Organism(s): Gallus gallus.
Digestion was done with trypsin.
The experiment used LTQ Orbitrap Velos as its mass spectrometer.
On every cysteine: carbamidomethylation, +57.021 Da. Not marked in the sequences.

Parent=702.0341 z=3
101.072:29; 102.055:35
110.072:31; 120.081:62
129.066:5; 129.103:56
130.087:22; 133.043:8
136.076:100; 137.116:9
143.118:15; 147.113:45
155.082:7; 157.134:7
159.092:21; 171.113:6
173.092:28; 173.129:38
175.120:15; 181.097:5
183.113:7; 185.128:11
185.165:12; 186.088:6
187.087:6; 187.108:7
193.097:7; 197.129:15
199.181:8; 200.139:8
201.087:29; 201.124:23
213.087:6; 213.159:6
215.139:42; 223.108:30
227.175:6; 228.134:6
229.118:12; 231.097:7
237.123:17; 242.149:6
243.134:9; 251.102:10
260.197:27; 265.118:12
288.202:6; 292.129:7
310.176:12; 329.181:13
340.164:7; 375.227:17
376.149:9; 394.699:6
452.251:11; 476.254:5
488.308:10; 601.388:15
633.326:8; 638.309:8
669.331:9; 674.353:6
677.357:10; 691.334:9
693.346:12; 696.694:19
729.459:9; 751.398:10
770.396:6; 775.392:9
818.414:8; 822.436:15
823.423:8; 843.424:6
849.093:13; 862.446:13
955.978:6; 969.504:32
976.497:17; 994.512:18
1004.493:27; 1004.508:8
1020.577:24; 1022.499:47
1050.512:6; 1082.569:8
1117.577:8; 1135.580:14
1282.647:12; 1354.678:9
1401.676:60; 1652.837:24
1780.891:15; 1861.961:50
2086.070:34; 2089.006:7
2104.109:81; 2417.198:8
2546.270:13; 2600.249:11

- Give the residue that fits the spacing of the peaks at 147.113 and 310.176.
  gap=163.063; residue=tyrosine (Y); residue mass=163.063

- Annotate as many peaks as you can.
  102.055 a_1; 110.072 immonium H; 120.081 immonium F; 129.103 y_1-18; 130.087 y_1-17; 136.076 immonium Y; 147.113 y_1; 157.134 internal AL-28; 185.128 internal AL; 215.139 a_2; 243.134 b_2; 310.176 y_2; 394.699 b_6^2+; 452.251 y_4; 476.254 y_9-18^2+; 633.326 b_10-17^2+; 638.309 y_6; 677.357 b_11^2+; 691.334 b_5; 751.398 y_7; 770.396 b_6-18; 818.414 b_14-17^2+; 822.436 y_8; 862.446 b_15^2+; 969.504 y_9; 994.512 a_8; 1004.493 b_8-18; 1022.499 b_8; 1082.569 y_10; 1117.577 b_9-18; 1135.580 b_9; 1282.647 b_10; 1652.837 b_14; 1861.961 y_16

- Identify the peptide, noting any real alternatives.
  1. ELYERPPHLFALADAAYK (prob. 98%)

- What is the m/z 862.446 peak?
  Identity of m/z 862.446: b_15^2+ - the first 15 residues (ELYERPPHLFALADA), charge 2+.